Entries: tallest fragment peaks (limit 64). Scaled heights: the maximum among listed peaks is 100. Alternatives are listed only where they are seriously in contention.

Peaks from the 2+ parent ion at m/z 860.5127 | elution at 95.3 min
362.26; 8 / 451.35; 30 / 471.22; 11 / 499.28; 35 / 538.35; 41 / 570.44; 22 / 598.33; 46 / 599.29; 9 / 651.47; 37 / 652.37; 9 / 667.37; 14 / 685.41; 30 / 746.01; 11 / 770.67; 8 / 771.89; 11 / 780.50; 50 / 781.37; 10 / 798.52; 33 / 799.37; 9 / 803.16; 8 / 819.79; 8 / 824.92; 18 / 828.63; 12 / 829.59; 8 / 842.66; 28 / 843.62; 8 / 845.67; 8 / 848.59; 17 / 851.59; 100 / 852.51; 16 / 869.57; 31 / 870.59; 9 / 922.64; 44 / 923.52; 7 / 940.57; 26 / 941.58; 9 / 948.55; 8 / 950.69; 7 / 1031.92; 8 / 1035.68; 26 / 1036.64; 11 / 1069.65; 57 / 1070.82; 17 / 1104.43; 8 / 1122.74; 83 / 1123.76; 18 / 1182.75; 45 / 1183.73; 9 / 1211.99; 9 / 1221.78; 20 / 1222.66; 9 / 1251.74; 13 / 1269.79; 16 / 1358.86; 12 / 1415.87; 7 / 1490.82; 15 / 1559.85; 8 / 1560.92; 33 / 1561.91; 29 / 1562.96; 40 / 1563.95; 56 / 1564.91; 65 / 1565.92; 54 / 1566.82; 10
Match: (+304.21)-GHVSLAAELSK(+304.21) - 0.99
Mods: a TMTpro tag on the N-terminus and a TMTpro tag on K11
Error: -3.9 ppm
Bond coverage: 10 of 10
Source protein: E3 SUMO-protein ligase RanBP2 (RANBP2, P49792)
Residues: 3050-3060
Observed mass: 1719.011 Da
Stretches of unproven order: none
Matched peaks:
  362.26 b1
  451.35 y1
  471.22 a2 or b7++
  499.28 b2
  538.35 y2
  570.44 a3
  598.33 b3
  599.29 b3 13C
  651.47 y3
  652.37 y3 13C
  667.37 b4-H2O
  685.41 b4
  780.50 y4
  781.37 y4 13C
  798.52 b5
  799.37 b5 13C
  869.57 b6
  870.59 b6 13C
  922.64 y6
  940.57 b7
  941.58 b7 13C
  1035.68 y7
  1036.64 y7 13C
  1069.65 b8
  1070.82 b8 13C
  1122.74 y8
  1123.76 y8 13C
  1182.75 b9
  1183.73 b9 13C
  1221.78 y9
  1222.66 y9 13C
  1251.74 b10-H2O
  1269.79 b10
  1358.86 y10

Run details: The sample analysed here came from Homo sapiens. Sample details: strain: HEK293A; material: cells; extract: streptavidin pulldown of biotinylated proteins; multiplexed conditions: Galphaq(Q209L)-TurboID, Galphaq(wild type)-TurboID, TurboID-CaaX control. Peptides were produced with trypsin as the protease. Recorded with CID fragmentation (instrument: Orbitrap Fusion). Expect fragment mass errors of up to 0.5 m/z.